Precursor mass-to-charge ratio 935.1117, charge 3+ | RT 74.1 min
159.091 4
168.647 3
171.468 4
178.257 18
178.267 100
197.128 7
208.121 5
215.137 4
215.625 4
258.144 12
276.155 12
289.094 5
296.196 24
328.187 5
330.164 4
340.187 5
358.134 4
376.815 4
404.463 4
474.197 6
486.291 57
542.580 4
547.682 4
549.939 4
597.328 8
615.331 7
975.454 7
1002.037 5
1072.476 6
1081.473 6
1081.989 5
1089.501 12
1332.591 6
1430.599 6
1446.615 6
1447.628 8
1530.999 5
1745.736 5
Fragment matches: 159.091 = W immonium | 197.128 = b2-H2O | 215.137 = b2 | 258.144 = y2-H2O | 276.155 = y2 | 289.094 = internal NC(pam) | 296.196 = b3-H2O | 328.187 = internal VID | 330.164 = internal IDT | 340.187 = internal EPI | 358.134 = internal NNE | 474.197 = internal PGFGD | 486.291 = y4 | 597.328 = y5-H2O | 615.331 = y5 | 975.454 = y7 | 1072.476 = y8-NH3 | 1089.501 = y8 | 1332.591 = y10 | 1446.615 = y11 | 1447.628 = y11 isotope
Matches:
- LTVIDTPGFGDQINNENC(pam)WEPIEK: low
Measured neutral mass: 2802.313 Da

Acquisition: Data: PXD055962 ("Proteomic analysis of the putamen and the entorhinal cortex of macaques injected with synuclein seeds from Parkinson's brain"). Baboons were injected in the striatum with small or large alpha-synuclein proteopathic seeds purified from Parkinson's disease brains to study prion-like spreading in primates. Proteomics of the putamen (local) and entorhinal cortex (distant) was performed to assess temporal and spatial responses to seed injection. Experimental condition: organism: Papio (baboon). Digestion protease: trypsin. The instrument was Orbitrap Fusion Lumos, and the fragmentation method was HCD.